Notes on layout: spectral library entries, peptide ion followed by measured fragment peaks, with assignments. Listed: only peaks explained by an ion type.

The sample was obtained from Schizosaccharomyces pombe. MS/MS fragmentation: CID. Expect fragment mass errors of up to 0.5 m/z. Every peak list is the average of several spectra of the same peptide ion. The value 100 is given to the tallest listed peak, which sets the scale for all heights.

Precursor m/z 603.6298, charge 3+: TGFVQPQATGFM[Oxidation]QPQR
306.2: 7.9 [b3]
400.3: 14.1 [y3]
405.3: 11.1 [b4]
485.4: 13.3 [b10-H2O++]
490.9: 14.3 [y8++]
515.2: 12.8 [b5-H2O]
528.3: 11.8 [y4]
533.3: 33.0 [b5]
534.3: 3.7 [b5 M+1]
568.0: 12.6 [b11++]
630.1: 41.9 [b6 or y11-H2O++]
639.0: 100.0 [y11++]
657.4: 8.5 [y5-H2O]
658.4: 11.2 [y5-NH3]
675.3: 14.1 [y5]
676.3: 3.2 [y5 M+1]
693.9: 17.3 [y12-H2O++]
703.0: 12.8 [y12++]
743.6: 20.3 [y13-H2O++]
758.5: 7.6 [b7]
759.5: 2.4 [b7 M+1]
822.3: 18.8 [y6]
823.4: 4.0 [y6 M+1]
829.4: 8.9 [b8]
830.4: 2.5 [b8 M+1]
879.5: 14.7 [y7]
880.5: 3.6 [y7 M+1]
930.4: 6.2 [b9]
980.4: 2.9 [y8]
987.6: 6.5 [b10]
Match confidence: 0.99